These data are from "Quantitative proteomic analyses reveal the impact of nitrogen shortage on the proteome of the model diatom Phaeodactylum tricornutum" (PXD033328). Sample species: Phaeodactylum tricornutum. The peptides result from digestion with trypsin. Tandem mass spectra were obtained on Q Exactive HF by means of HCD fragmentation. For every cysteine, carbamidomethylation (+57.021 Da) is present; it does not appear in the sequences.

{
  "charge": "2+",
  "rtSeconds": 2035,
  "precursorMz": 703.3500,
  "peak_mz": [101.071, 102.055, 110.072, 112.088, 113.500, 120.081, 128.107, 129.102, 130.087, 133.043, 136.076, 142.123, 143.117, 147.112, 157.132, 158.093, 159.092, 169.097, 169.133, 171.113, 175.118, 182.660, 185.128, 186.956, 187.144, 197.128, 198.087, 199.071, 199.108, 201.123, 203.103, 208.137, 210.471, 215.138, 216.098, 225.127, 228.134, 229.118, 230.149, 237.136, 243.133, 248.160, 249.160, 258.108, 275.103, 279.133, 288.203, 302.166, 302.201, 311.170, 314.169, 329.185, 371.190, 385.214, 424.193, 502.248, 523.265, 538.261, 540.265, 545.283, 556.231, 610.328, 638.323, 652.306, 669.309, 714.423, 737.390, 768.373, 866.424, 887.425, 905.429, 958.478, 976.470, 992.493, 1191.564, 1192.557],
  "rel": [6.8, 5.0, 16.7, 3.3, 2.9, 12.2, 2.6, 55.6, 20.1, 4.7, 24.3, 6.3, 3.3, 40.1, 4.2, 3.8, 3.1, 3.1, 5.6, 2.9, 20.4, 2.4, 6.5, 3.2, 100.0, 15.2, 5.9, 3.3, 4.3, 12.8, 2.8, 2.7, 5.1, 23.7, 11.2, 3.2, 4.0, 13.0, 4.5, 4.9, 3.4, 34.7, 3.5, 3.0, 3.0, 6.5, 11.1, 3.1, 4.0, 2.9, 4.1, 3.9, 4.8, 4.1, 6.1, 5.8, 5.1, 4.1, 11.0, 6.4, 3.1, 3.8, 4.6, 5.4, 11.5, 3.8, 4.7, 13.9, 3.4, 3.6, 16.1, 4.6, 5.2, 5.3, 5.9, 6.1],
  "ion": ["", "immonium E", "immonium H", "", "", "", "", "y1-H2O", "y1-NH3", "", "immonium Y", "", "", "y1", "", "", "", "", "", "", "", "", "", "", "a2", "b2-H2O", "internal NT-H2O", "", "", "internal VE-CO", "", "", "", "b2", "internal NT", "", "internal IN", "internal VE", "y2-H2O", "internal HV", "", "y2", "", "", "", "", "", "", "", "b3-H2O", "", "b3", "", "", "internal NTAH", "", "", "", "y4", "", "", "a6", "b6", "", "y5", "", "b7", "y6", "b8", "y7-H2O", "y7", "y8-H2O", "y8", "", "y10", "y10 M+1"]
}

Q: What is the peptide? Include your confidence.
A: TINTAHVEYETK
Confidence in the match: 99%
Also possible: -

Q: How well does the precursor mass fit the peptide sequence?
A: Error -2.2 ppm vs. calculated m/z 703.3515.

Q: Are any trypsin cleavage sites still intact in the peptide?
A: There are none.

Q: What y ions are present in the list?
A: y1, y2, y4, y5, y6, y7, y8 and y10.

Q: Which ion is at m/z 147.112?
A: The ion at m/z 147.112 is y1, corresponding to the last residue (K), charge 1+.